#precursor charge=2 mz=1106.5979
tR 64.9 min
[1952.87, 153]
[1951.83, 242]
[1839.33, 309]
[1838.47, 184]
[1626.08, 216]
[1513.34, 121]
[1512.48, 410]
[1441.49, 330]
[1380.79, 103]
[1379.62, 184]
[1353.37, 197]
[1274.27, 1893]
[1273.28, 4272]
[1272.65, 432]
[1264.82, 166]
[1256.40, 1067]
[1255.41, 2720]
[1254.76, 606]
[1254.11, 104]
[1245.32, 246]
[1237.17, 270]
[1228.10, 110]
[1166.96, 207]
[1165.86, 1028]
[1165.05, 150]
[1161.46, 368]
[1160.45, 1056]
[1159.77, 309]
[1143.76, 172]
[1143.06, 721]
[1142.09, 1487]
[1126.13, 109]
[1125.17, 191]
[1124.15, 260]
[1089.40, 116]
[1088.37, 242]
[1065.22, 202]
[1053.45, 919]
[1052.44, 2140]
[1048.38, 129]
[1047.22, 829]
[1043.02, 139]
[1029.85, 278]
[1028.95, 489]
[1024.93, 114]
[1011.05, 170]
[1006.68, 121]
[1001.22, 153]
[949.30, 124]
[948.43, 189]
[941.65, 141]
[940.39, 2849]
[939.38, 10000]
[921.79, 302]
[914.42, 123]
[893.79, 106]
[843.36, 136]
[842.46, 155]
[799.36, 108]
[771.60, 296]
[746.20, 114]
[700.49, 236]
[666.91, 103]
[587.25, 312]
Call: SLLTEEC[+57.0215]DVLIPAALGGVINK, almost certain, 99%
Elemental formula: C97H166N24O32S; Error: -0.4 ppm; Explained intensity: 75%; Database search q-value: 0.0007; From protein: Glutamate dehydrogenase 1, mitochondrial (GDH1, Q852M0); Position in protein: 276-296; Protein's organism: Oryza sativa; Neutral mass: 2211.181 Da; Stretches of unproven order: S1-V9, P12-A13, G16-I19, N20-K21
Annotated peaks: {"y_6": 587.25, "y_7": 700.49, "y_10": 939.38, "y_10 iso1": 940.39, "b_9": 1047.22, "b_9 iso1": 1048.38, "y_11": 1052.44, "y_11 iso1": 1053.45, "b_10": 1160.45, "b_10 iso1": 1161.46, "y_12": 1165.86, "y_12 iso1": 1166.96, "b_11-H2O": 1255.41, "b_11-H2O iso1": 1256.40, "b_11": 1273.28, "b_11 iso1": 1274.27, "b_13": 1441.49, "b_14": 1512.48, "b_14 iso1": 1513.34, "b_19": 1951.83, "b_19 iso1": 1952.87}

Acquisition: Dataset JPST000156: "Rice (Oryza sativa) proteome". The sample is from Oryza sativa. Recorded for this sample: material: undifferentiated cultured cells; extract: tryptic digest; fraction: SCX flow-through. Protein digestion was performed with trypsin. Peptides were fragmented with CID and the spectra were recorded on LTQ Orbitrap. Low-resolution MS/MS; allow 0.5 m/z on fragment masses.